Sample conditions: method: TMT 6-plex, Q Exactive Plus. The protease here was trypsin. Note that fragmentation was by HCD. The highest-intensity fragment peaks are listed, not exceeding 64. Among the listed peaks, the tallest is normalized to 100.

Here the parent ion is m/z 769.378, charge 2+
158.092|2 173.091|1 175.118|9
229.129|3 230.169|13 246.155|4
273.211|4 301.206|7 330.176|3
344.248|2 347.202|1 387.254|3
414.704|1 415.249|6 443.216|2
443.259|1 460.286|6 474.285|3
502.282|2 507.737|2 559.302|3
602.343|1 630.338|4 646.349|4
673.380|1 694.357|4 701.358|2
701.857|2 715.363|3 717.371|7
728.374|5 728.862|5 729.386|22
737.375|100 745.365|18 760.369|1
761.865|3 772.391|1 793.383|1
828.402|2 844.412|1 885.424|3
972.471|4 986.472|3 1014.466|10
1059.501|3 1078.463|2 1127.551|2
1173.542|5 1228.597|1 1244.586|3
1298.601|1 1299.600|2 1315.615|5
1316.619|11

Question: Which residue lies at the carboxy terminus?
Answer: It is arginine (R).

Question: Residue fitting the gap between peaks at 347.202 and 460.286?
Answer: The two peaks differ by 113.084; this matches leucine or isoleucine (L/I), residue mass 113.084.

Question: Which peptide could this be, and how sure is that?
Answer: [+229.1629]-ANSGADM[+15.9949]GELTAR
Certainty: confident
Close rivals: none close

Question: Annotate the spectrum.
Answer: {"175.12": "y(1) +R", "246.16": "y(2) +A", "347.20": "y(3) +T", "460.29": "y(4) +L", "646.35": "y(6) +GE", "793.38": "y(7) +M[+15.9949]", "301.21": "b(1) +[+229.1629]-A", "415.25": "b(2) +N", "502.28": "b(3) +S", "559.30": "b(4) +G", "630.34": "b(5) +A", "745.37": "b(6) +D", "1078.46": "b(9) +M[+15.9949]GE", "158.09": "y(1)-NH3", "229.13": "y(2)-NH3", "330.18": "y(3)-NH3", "443.26": "y(4)-NH3", "729.39": "y(7)-CH4SO", "844.41": "y(8)-CH4SO", "972.47": "y(10)-CH4SO", "1059.50": "y(11)-CH4SO", "828.40": "b(7)-CH4SO", "885.42": "b(8)-CH4SO", "1014.47": "b(9)-CH4SO", "1127.55": "b(10)-CH4SO", "1173.54": "b(10)-H2O", "1228.60": "b(11)-CH4SO", "273.21": "a(1)", "387.25": "a(2)", "474.29": "a(3)", "602.34": "a(5)", "717.37": "a(6)", "737.38": "parent-CH4SO++", "760.37": "parent-H2O++", "230.17": "cleaved tag"}

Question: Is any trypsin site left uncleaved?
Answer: No missed cleavages.

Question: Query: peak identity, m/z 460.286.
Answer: That peak, m/z 460.286, is y(4): the last 4 residues (LTAR), charge 1+.

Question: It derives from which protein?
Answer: Uncharacterized protein (CHLRE_16g650450v5, A0A2K3CSS5), residues 154 to 166.